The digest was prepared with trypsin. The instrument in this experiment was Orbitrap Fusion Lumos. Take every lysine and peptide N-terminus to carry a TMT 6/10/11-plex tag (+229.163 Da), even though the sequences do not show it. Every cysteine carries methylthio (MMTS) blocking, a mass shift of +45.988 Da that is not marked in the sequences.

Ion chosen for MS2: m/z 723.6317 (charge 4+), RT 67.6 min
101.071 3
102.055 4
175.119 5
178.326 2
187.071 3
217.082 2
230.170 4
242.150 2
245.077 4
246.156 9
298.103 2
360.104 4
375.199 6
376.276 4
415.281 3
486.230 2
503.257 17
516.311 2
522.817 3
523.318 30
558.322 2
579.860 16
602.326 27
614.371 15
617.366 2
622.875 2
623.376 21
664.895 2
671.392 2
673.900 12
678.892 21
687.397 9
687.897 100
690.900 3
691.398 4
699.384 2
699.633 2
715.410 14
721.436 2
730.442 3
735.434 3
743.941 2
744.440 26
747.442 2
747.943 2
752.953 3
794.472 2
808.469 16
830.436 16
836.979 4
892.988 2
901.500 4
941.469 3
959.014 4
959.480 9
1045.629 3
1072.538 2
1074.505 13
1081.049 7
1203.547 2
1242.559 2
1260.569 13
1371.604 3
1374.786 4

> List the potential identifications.
1. KLETDISQ[+0.9840]IQGEMEDIVQEAR, 98%

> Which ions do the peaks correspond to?
101.071 immonium Q, 102.055 immonium E, 175.119 y1, 187.071 int(GE), 217.082 int(TD), 230.170 whole tag, 242.150 int(IQ), 245.077 int(ED), 246.156 y2, 375.199 y3, 415.281 b3 2+, 486.230 y4-NH3, 503.257 y4, 523.318 b5 2+, 579.860 b6 2+, 602.326 y5, 614.371 b7-H2O 2+, 623.376 b7 2+, 678.892 b8-H2O 2+, 687.897 b8 2+, 715.410 y6, 735.434 b9-H2O 2+, 744.440 b9 2+, 808.469 b10 2+, 830.436 y7, 836.979 b11 2+, 892.988 b12-NH3 2+, 901.500 b12 2+, 941.469 y8-H2O, 959.480 y8, 1045.629 b5, 1374.786 b8

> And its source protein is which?
Myosin-2 (Myh2, G3UW82), residues 1736 to 1756; number of other genes with the same peptide: 2.

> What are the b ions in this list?
b3, b5, b6, b7, b8, b9, b10, b11 and b12.